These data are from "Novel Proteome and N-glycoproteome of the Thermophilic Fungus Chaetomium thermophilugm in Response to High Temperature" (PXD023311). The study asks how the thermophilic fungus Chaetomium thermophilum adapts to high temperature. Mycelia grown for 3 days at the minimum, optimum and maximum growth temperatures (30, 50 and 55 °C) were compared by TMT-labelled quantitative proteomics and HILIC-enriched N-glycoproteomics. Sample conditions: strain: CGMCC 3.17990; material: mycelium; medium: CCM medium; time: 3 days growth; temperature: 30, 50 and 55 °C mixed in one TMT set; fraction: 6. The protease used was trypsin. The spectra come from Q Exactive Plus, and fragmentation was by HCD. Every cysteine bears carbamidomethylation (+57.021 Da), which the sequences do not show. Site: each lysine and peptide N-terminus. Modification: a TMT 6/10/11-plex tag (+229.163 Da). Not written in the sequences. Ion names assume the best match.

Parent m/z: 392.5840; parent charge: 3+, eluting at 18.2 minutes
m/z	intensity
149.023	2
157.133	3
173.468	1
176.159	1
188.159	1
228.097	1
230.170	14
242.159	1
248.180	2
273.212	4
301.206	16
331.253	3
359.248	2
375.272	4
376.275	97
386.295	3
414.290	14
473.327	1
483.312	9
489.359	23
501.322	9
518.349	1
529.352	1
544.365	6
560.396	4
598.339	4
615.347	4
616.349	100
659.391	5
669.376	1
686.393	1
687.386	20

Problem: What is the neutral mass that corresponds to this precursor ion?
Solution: The value is 1174.730 Da, the product of (m/z − 1.00728) and 3.

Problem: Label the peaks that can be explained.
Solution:
y1: 376.275
y2: 489.359
y3: 560.396
b1: 301.206
b2: 414.290
b3: 501.322
b4: 616.349
b5: 687.386
y1-NH3: 359.248
b3-H2O: 483.312
b4-H2O: 598.339
b5-H2O: 669.376
a1: 273.212
a2: 386.295
a3: 473.327
a5: 659.391
cleaved tag: 230.170

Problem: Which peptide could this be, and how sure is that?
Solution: {"ALSDAIK": 0.99}

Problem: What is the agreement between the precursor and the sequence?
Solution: Calculation gives m/z 392.5848, hence an error of -2.2 ppm.

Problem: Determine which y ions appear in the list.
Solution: y1, y2 and y3.

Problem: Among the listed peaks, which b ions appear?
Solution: b1, b2, b3, b4 and b5.

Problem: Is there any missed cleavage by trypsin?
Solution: None were missed.